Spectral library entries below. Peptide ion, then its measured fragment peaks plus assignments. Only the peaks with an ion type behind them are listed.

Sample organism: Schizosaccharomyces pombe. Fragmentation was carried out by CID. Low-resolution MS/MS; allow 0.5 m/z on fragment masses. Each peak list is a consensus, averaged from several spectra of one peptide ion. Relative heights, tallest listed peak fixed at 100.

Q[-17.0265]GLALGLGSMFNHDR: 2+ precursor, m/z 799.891
466.00 = 22 <b5>
523.10 = 100 <b6>
541.40 = 13 <y4>
567.40 = 42 <y10++>
623.90 = 56 <y11++>
659.40 = 20 <y12++>
688.30 = 27 <y5>
689.20 = 12 <y5 13C>
693.10 = 16 <b8>
762.20 = 11 <b9-H2O>
780.20 = 16 <b9>
791.10 = 68 <precursor-H2O++>
819.20 = 23 <y6>
906.30 = 25 <y7>
963.30 = 93 <y8>
964.40 = 43 <y8 13C>
1076.30 = 18 <y9>
1077.20 = 15 <y9 13C>
1133.50 = 80 <y10>
1134.50 = 38 <y10 13C>
1424.50 = 9 <b14>
Match confidence: 99%

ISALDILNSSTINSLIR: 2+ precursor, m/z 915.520
401.50 = 18 <y3>
488.50 = 30 <y4>
500.30 = 16 <b5>
585.40 = 31 <a6 or y5-NH3>
595.50 = 23 <b6-H2O>
602.50 = 100 <y5>
603.60 = 14 <y5 13C>
613.40 = 12 <b6>
708.60 = 14 <b7-H2O>
715.60 = 32 <y6>
726.30 = 28 <b7>
816.50 = 38 <y7>
817.40 = 22 <y7 13C>
903.60 = 54 <y8>
906.60 = 11 <precursor-H2O++>
990.50 = 46 <y9>
991.40 = 16 <y9 13C>
1014.60 = 11 <b10>
1087.70 = 15 <y10-NH3 or a11>
1104.50 = 85 <y10>
1105.70 = 34 <y10 13C>
1199.70 = 25 <y11-H2O>
1217.70 = 43 <y11>
1325.70 = 15 <b13-NH3>
1330.70 = 14 <y12>
1445.90 = 26 <y13>
1446.90 = 18 <y13 13C>
Match confidence: 99%

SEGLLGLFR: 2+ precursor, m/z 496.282
175.10 = 7 <y1>
189.10 = 5 <a2>
217.10 = 19 <b2>
274.10 = 13 <b3>
305.20 = 7 <y2-NH3>
322.20 = 24 <y2>
359.20 = 22 <a4>
369.20 = 18 <b4-H2O>
387.10 = 30 <b4>
435.40 = 9 <y3>
436.50 = 3 <y3 13C>
472.30 = 7 <a5>
475.30 = 19 <y4-NH3>
476.30 = 2 <y4-NH3 13C>
482.20 = 16 <b5-H2O>
487.40 = 36 <precursor-H2O++>
492.30 = 10 <y4>
557.30 = 4 <b6>
605.40 = 100 <y5>
606.40 = 11 <y5 13C>
652.40 = 6 <b7-H2O>
670.40 = 12 <b7>
718.50 = 5 <y6>
775.40 = 90 <y7>
776.60 = 9 <y7 13C>
817.40 = 6 <b8>
Match confidence: 99%

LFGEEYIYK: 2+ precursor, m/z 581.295
233.20 = 15 <a2>
261.20 = 10 <b2>
310.20 = 3 <y2>
524.80 = 6 <y8++>
558.20 = 3 <b5-H2O>
559.30 = 4 <b5-NH3>
568.40 = 3 <y4-H2O>
572.20 = 40 <precursor-H2O++>
715.40 = 8 <y5>
716.50 = 2 <y5 13C>
844.50 = 3 <y6>
852.40 = 3 <b7>
901.40 = 100 <y7>
902.40 = 25 <y7 13C>
1015.40 = 2 <b8>
1048.50 = 5 <y8>
1049.50 = 2 <y8 13C>
Match confidence: 99%